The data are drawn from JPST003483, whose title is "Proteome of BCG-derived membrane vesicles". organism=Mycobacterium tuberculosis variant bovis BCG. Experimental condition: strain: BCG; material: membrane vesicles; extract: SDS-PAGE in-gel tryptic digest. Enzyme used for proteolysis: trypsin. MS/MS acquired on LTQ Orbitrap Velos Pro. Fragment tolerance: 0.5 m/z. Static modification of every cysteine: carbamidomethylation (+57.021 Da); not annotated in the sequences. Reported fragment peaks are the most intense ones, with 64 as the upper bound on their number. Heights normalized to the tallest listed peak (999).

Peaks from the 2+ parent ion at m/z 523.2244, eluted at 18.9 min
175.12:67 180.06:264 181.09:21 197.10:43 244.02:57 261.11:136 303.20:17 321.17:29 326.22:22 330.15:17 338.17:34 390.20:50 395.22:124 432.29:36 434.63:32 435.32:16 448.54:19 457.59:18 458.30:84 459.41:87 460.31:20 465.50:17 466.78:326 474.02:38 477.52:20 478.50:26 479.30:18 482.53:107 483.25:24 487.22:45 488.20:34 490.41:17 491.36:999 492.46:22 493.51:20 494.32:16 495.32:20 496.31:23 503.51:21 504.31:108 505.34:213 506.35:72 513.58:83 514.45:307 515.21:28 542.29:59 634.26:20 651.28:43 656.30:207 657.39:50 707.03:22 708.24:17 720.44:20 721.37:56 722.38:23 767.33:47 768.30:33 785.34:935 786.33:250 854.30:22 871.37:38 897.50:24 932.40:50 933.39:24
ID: LM[+15.9949]ENM[+15.9949]GYR
Confidence: 99%
Monoisotopic mass: 1044.4369 Da
Error: -2.5 ppm
Explained intensity: 52%
Bond coverage: 7 of 7
Protein's organism: Mycobacterium tuberculosis
Measured neutral mass: 1044.434 Da
Interpreted peaks:
* 175.12 = y1+
* 261.11 = b2+
* 321.17 = y2-NH3+
* 338.17 = y2+
* 390.20 = b3+
* 395.22 = y3+
* 466.78 = y7++
* 487.22 = b4-NH3+
* 504.31 = b4+
* 514.45 = prec-H2O++
* 542.29 = y4+
* 634.26 = b5-NH3+
* 651.28 = b5+
* 656.30 = y5+
* 657.39 = y5+ M+1
* 767.33 = y6-H2O+
* 785.34 = y6+
* 786.33 = y6+ M+1
* 854.30 = b7-NH3+
* 871.37 = b7+
* 932.40 = y7+
* 933.39 = y7+ M+1